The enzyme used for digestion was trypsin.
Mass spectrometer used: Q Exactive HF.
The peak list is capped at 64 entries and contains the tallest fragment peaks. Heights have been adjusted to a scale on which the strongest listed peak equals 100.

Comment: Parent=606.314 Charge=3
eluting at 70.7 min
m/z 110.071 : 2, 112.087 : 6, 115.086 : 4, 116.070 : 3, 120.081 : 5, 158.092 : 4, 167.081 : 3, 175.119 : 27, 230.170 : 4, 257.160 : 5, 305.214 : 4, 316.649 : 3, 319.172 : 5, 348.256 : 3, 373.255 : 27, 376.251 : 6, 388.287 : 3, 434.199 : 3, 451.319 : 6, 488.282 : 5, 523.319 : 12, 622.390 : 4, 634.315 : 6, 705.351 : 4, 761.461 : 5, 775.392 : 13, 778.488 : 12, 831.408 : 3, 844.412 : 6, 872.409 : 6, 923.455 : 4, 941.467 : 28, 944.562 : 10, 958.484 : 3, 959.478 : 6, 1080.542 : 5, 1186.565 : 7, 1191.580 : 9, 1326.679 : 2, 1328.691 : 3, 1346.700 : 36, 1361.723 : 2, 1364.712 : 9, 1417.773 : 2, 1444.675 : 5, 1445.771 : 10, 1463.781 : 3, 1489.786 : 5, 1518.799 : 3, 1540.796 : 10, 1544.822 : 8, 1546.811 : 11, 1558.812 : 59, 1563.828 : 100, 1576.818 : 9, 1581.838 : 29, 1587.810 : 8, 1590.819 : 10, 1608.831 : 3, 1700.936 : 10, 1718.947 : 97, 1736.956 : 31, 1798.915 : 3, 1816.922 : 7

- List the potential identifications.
  [TMTpro]-AFVRPS[Phospho]GTEDVVR (98%)

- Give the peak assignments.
  112.09 (R-NH3 immonium), 120.08 (F immonium), 158.09 (y1-NH3), 175.12 (y1), 257.16 (y2-NH3), 305.21 (intact tag), 348.26 (a1), 373.26 (y3), 376.25 (b1), 488.28 (y4), 523.32 (b2), 622.39 (b3), 761.46 (b4-NH3), 775.39 (y7), 778.49 (b4), 844.41 (y8-H3PO4), 941.47 (y9-H3PO4), 944.56 (b6-H3PO4), 1346.70 (b10-H3PO4), 1444.68 (b10), 1445.77 (b11-H3PO4), 1816.92 (precursor)

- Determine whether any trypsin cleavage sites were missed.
  It has none.

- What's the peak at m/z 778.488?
  m/z 778.488 = b4; the first 4 residues (AFVR), charge 1+.